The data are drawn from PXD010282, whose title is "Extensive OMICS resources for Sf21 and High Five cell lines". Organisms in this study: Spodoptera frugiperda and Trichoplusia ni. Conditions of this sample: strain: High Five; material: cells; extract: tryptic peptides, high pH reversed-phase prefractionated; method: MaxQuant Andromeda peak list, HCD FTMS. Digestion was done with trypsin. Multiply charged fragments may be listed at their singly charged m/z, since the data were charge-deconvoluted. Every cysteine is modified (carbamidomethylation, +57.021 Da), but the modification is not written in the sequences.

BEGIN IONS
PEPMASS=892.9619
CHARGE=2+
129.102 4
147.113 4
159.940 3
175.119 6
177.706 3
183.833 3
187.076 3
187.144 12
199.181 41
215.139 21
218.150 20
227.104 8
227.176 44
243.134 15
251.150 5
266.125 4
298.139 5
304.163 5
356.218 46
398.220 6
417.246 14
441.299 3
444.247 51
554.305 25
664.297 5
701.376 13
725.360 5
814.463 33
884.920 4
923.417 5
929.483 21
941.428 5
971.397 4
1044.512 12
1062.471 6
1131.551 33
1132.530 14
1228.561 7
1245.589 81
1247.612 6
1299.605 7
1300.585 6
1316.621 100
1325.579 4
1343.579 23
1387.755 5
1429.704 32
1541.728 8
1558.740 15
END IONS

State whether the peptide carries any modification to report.
No, none to report.

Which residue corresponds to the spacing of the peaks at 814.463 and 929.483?
The separation is 115.020, consistent with aspartate (D) at residue mass 115.027.

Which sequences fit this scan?
LLELANSDDLFHLER, very high, 99%

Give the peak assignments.
175.119 [y1], 199.181 [a2], 215.139 [internal LE-CO], 227.176 [b2], 243.134 [internal LE], 251.150 [internal HL], 304.163 [y2], 356.218 [b3], 398.220 [internal LFH], 417.246 [y3], 554.305 [y4], 701.376 [y5], 814.463 [y6], 929.483 [y7], 1044.512 [y8], 1131.551 [y9], 1228.561 [y10-NH3], 1245.589 [y10], 1299.605 [y11-NH3], 1316.621 [y11], 1429.704 [y12], 1541.728 [y13-NH3], 1558.740 [y13]

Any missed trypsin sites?
No missed cleavages.

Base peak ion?
Ion y11 is the peak at m/z 1316.621: the last 11 residues (ANSDDLFHLER), charge 1+.